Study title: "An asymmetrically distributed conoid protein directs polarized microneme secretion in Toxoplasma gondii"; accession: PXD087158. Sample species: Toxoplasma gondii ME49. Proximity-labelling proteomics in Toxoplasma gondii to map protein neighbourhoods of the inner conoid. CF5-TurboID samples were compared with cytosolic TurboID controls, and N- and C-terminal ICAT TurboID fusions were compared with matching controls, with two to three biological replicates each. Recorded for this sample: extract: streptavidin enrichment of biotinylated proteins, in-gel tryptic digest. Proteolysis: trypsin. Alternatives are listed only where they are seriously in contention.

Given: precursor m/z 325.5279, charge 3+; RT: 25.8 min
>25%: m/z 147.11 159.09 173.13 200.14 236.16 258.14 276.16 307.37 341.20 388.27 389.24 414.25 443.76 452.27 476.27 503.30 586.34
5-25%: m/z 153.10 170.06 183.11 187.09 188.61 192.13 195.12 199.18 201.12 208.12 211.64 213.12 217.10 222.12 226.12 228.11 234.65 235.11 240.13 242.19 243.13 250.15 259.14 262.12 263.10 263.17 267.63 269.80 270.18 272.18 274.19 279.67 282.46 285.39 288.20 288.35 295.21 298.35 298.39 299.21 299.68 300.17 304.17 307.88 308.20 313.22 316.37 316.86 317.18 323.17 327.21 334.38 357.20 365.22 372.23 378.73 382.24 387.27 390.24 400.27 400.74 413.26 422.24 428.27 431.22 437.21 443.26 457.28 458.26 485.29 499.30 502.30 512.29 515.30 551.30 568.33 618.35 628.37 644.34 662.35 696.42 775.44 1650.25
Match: AKLWSIEK
Confidence in the match: high, 99%
Modifications: none | Theoretical neutral mass: 973.5597 Da | Precursor error: +2.3 ppm | Bond coverage: 7 of 7 | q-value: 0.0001 | Species: Toxoplasma gondii | Observed mass: 973.562 Da
Labelled peaks: 147.11: y1, 159.09: immonium W, 183.11: b2-NH3, 195.12: y3++, 200.14: b2, 250.15: b4++, 258.14: y2-H2O, 276.16: y2, 295.21: b3-H2O, 313.22: b3, 323.17: y5-NH3++, 389.24: y3, 428.27: KLW internal, 443.26: y7-H2O++, 443.76: y7-NH3++, 452.27: y7++, 458.26: y4-H2O, 476.27: y4, 499.30: b4, 515.30: KLWS internal, 568.33: b5-H2O, 586.34: b5, 644.34: y5-H2O, 662.35: y5, 775.44: y6